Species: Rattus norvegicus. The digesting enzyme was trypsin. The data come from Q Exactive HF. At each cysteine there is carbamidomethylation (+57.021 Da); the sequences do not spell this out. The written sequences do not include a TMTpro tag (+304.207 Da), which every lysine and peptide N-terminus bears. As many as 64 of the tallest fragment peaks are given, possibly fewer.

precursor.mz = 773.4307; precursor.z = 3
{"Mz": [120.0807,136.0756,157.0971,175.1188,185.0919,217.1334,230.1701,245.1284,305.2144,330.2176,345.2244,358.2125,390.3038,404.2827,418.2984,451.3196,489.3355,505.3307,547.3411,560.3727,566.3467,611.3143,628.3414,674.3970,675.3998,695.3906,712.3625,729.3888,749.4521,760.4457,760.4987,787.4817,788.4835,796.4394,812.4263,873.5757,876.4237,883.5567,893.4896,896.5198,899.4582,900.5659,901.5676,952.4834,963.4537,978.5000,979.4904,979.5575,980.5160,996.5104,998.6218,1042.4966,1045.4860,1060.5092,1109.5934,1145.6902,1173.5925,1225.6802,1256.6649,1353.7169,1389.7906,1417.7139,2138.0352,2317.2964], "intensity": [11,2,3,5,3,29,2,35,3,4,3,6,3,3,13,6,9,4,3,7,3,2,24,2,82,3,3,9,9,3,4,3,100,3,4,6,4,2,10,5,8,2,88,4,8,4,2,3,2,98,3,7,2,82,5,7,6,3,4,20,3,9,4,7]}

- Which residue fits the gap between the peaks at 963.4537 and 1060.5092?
  The step is 97.0555; proline (P) has residue mass 97.0528 and matches it.

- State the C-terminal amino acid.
  It is arginine (R).

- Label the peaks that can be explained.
  y1 = 175.1188; y3 = 345.2244; y6 = 628.3414; y7 = 729.3888; y8 = 876.4237; y9 = 963.4537; y10 = 1060.5092; y11 = 1173.5925; y13 = 1417.7139; b1 = 418.2984; b2 = 489.3355; b3 = 560.3727; b4 = 675.3998; b5 = 788.4835; b6 = 901.5676; b7 = 998.6218; b8 = 1145.6902; y6-NH3 = 611.3143; y7-NH3 = 712.3625; y8-CH4SO = 812.4263; y9-CH4SO = 899.4582; y10-CH4SO = 996.5104; y10-H2O = 1042.4966; y11-CH4SO = 1109.5934; y12-CH4SO = 1256.6649; y13-CH4SO = 1353.7169; b6-H2O = 883.5567; a1 = 390.3038; a6 = 873.5757; int. PS-CO = 157.0971; int. PS = 185.0919; int. PF-CO = 217.1334; int. PF = 245.1284; int. LPF = 358.2125; imm. F = 120.0807; cleaved tag = 305.2144

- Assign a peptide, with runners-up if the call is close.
  1) LAADLLPFIPSM(+15.99)TPGEVAR: firm, 99%

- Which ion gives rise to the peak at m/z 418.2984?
  m/z 418.2984, ion b1, the first residue (L), charge 1+.

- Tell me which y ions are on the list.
  y1, y3, y6, y7, y8, y9, y10, y11 and y13.

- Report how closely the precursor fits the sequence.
  The theoretical value, m/z 773.4298, yields a relative error of +1.1 ppm.

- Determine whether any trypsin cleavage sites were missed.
  Zero missed sites.